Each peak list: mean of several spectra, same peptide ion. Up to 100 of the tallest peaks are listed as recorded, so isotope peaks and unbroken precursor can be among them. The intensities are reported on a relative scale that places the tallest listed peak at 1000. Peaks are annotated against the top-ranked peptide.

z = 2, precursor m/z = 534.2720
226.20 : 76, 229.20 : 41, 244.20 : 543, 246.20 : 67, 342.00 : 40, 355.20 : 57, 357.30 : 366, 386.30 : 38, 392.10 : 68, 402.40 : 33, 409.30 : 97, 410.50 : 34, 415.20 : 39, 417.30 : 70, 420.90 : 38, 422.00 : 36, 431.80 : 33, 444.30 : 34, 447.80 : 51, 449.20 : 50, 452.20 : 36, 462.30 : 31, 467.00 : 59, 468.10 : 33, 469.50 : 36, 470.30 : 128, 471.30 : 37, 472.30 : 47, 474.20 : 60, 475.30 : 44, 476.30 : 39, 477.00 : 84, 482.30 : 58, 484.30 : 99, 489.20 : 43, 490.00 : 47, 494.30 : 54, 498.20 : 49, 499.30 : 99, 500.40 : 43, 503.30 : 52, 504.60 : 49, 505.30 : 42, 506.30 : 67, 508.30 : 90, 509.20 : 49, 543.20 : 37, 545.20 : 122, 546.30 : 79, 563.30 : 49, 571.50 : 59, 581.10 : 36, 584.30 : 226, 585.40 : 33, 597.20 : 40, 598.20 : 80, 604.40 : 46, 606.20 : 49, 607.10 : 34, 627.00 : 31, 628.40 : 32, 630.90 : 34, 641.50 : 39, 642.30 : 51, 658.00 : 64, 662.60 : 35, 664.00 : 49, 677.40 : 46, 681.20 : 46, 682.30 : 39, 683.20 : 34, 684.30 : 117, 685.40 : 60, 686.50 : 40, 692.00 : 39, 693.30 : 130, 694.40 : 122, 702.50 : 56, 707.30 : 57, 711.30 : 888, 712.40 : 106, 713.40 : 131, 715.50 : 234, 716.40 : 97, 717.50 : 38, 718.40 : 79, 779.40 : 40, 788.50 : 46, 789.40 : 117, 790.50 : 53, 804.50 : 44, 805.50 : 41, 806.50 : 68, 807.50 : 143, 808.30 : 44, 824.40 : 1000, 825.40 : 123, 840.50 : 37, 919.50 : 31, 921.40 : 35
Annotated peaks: 244.20 y2, 357.30 y3, 470.30 y4, 584.30 y5, 713.40 y6, 355.20 b3, 484.30 b4, 598.20 b5, 711.30 b6, 824.40 b7, 921.40 b8, 693.30 b6-H2O, 471.30 y4 isotope, 585.40 y5 isotope, 712.40 b6 isotope
Match: Q[Gln->pyro-Glu]NEENLLPK - very strong, 99%
Share of listed intensity explained: 44% | Protein's organism: Escherichia coli

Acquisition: The sample was sourced from Escherichia coli. How were the ions fragmented? By CID. Fragment m/z values are accurate only to about 0.5.